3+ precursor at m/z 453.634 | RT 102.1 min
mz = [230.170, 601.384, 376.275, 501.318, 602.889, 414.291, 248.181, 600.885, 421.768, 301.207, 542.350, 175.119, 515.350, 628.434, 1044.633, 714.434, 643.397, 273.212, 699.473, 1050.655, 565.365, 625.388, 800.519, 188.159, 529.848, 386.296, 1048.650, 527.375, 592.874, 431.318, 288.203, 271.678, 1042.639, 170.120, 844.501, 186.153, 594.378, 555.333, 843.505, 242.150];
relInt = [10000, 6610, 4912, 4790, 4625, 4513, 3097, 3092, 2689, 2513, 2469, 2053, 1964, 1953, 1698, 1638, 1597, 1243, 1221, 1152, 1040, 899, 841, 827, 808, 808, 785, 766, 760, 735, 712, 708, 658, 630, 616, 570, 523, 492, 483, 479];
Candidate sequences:
* [+229.1629]-AIQTAIRK[+229.1629] - 0.99
Modified residues: a TMT 6/10/11-plex tag on the N-terminus and a TMT 6/10/11-plex tag on K8
Calculated monoisotopic mass: 1357.8811 Da
Cleavages seen: 6 of 7
Protein match: RalBP1-associated Eps domain-containing protein 2 (REPS2, Q8NFH8)
Position in protein: 611-618
Observed mass: 1357.880 Da
Assignments:
ion	m/z
tag ion	230.170
a1	273.212
b1	301.207
y1	376.275
a2	386.296
b2	414.291
y2-NH3	515.350
y7++	529.848
b3	542.350
b4-H2O	625.388
y3-NH3	628.434
b4	643.397
y4-NH3	699.473
b5	714.434
y5-NH3	800.519

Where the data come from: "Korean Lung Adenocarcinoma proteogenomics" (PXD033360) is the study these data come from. Species: Homo sapiens. Conditions of this sample: material: lung tissue; clinical group: never-smoker lung adenocarcinoma without EGFR or ALK alteration; extract: tryptic peptides, high-pH reversed-phase fraction, global proteome; fraction: 20. The sample was digested using trypsin. Fragmentation by HCD; spectra measured on Q Exactive.